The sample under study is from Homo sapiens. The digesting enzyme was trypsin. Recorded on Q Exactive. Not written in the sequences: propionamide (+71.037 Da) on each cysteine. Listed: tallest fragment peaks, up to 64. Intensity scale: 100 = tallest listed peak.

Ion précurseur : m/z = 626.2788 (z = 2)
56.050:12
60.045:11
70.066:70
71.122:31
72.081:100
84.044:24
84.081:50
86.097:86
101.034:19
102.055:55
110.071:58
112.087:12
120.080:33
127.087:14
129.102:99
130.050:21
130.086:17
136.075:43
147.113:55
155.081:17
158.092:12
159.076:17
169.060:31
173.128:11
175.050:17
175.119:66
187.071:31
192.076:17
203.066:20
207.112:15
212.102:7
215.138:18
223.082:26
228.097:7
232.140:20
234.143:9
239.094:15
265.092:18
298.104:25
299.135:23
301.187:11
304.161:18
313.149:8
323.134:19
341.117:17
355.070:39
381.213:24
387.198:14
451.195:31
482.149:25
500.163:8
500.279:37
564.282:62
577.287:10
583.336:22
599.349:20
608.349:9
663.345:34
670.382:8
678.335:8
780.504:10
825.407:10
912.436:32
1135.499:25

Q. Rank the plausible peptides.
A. EGEDSAVLM[Oxidation]ER 99%

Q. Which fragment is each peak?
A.
ion	m/z
y1	175.119
y2	304.161
y3	451.195
y4	564.282
y5	663.345
b2	187.071
y1-NH3	158.092
y3-CH4SO	387.198
y4-CH4SO	500.279
y5-CH4SO	599.349
y6-CH4SO	670.382
b2-H2O	169.060
b3-H2O	298.104
b5-H2O	500.163
a1	102.055
a2	159.076
imm S	60.045
imm V	72.081
imm E-H2O	84.044
imm L/I	86.097
imm R-NH3	112.087

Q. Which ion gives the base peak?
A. The m/z 72.081 peak is imm V, meaning the immonium ion of valine.

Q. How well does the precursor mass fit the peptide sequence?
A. Calculation gives m/z 626.2797, hence an error of -1.5 ppm.

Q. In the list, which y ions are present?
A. y1, y2, y3, y4 and y5.